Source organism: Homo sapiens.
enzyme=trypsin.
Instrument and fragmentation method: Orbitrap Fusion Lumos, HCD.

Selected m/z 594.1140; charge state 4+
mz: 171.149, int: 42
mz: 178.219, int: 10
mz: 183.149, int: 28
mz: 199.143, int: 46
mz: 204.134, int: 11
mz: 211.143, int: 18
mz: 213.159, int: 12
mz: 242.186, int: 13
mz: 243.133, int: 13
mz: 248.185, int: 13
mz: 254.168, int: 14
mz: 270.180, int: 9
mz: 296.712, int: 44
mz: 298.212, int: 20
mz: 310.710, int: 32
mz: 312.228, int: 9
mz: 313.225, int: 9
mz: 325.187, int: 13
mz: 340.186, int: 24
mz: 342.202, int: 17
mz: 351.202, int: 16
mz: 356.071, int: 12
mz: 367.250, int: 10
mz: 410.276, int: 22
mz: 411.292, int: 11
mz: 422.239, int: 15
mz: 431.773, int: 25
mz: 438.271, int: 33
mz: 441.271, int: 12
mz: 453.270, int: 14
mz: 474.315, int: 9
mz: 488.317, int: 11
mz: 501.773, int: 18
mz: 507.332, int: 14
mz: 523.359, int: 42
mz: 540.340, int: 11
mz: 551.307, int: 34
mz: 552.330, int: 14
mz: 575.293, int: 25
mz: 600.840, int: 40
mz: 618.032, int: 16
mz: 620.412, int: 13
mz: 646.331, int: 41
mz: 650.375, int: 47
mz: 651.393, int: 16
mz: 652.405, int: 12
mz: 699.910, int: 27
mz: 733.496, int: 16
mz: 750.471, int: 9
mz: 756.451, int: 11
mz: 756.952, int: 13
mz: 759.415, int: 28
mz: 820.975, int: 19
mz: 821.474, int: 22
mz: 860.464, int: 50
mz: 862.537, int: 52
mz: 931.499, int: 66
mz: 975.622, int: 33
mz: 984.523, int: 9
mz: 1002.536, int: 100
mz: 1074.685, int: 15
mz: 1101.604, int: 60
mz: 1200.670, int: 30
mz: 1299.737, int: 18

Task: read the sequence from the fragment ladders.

Precursor at m/z 594.1140 and 4+, hence neutral mass 2372.427 Da.

y series, C-terminal residue first, counted from water plus a proton (19.018):
y2 204.134: +185.116 = a gap consistent with G + K
y3 351.202: +147.068 = F
y5 575.293: +224.091 = a gap consistent with H + S
y6 646.331: +71.038 = A
y7 759.415: +113.084 = L/I
y8 860.464: +101.049 = T
y9 931.499: +71.035 = A
y10 1002.536: +71.037 = A
y11 1101.604: +99.068 = V
y12 1200.670: +99.066 = V
y13 1299.737: +99.067 = V
Remaining mass between the last y ion and MH+: 1073.70 = residues left unassigned

For the b series, read from the N-terminus and start from a proton (1.007):
b2 242.186: +241.179 = a gap consistent with K + L/I
b3 313.225: +71.039 = A
b4 410.276: +97.051 = P
b5 523.359: +113.083 = L/I
b6 620.412: +97.053 = P
b7 733.496: +113.084 = L/I
b8 862.537: +129.041 = E
b9 975.622: +113.085 = L/I
b10 1074.685: +99.063 = V

Partial sequence: [gap 241.179]APLPLELVVVVAATLA[gap 224.091]F[gap 185.116]. L is written for L/I.

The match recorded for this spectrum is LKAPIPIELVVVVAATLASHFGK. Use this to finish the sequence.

- LK: calculated 241.179, observed 241.179
- SH: calculated 224.091, observed 224.091
- GK: calculated 185.116, observed 185.116
The peptide's calculated mass is 2372.420 Da.

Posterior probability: 99%
Ion assignments: 204.134 [y2], 351.202 [y3], 575.293 [y5], 646.331 [y6], 759.415 [y7], 860.464 [y8], 931.499 [y9], 1002.536 [y10], 501.773 [y10(2+)], 1101.604 [y11], 551.307 [y11(2+)], 1200.670 [y12], 600.840 [y12(2+)], 1299.737 [y13], 650.375 [y13(2+)], 699.910 [y14(2+)], 756.451 [y15(2+)], 820.975 [y16(2+)], 242.186 [b2], 313.225 [b3], 410.276 [b4], 523.359 [b5], 620.412 [b6], 310.710 [b6(2+)], 733.496 [b7], 367.250 [b7(2+)], 862.537 [b8], 431.773 [b8(2+)], 975.622 [b9], 488.317 [b9(2+)], 1074.685 [b10], 984.523 [y10-H2O], 171.149 [int. VV-CO], 183.149 [int. PI-CO], 199.143 [int. VV], 211.143 [int. PI], 213.159 [int. LV], 243.133 [int. IE], 270.180 [int. VVA], 298.212 [int. VVV], 312.228 [int. LVV], 340.186 [int. PIE], 342.202 [int. ELV], 441.271 [int. ELVV], 453.270 [int. IPIE], 756.952 [y15(2+) isotope], 821.474 [y16(2+) isotope]